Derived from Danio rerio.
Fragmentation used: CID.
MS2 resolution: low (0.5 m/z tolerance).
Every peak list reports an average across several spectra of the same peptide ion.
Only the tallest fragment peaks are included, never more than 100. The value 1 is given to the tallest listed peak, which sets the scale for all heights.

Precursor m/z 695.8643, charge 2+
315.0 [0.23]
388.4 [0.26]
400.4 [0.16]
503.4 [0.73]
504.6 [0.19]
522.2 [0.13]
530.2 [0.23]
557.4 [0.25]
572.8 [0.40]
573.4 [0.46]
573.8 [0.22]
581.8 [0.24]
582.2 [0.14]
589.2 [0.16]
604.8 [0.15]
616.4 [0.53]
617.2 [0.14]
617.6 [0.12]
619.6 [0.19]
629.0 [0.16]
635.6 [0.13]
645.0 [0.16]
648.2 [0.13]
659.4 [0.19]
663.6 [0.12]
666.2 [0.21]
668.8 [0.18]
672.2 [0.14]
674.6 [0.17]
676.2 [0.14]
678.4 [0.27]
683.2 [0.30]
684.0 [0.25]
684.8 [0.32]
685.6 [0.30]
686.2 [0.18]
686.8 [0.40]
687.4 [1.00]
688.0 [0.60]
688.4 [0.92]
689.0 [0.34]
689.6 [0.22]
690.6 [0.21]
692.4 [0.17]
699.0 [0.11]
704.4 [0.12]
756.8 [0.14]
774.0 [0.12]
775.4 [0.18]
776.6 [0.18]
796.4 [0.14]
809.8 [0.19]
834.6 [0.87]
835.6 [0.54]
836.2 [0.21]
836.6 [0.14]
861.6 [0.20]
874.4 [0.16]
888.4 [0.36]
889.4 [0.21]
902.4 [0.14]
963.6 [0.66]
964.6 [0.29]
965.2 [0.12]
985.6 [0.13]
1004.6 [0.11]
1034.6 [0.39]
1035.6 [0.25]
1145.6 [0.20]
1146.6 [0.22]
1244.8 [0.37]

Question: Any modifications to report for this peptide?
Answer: No.

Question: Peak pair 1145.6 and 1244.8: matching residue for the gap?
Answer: Observed 99.2, residue mass 99.1, matched to valine (V).

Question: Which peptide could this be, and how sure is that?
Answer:
  IDQAEFALDAAVK - 99%

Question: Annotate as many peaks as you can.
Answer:
ion	m/z
y4	388.4
a4	400.4
y5	503.4
b5	557.4
y11++	582.2
y6	616.4
prec-H2O++	686.8
b6	704.4
b7	775.4
y8	834.6
y8 iso1	835.6
b8	888.4
b8 iso1	889.4
y9	963.6
y9 iso1	964.6
b9-H2O	985.6
y10	1034.6
y10 iso1	1035.6
b11	1145.6
b12	1244.8

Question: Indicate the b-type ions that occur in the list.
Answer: b5, b6, b7, b8, b11 and b12.

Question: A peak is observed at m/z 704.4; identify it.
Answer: For m/z 704.4, the assignment is b6: the first 6 residues (IDQAEF), charge 1+.

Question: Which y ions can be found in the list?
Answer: y4, y5, y6, y8, y9, y10 and y11.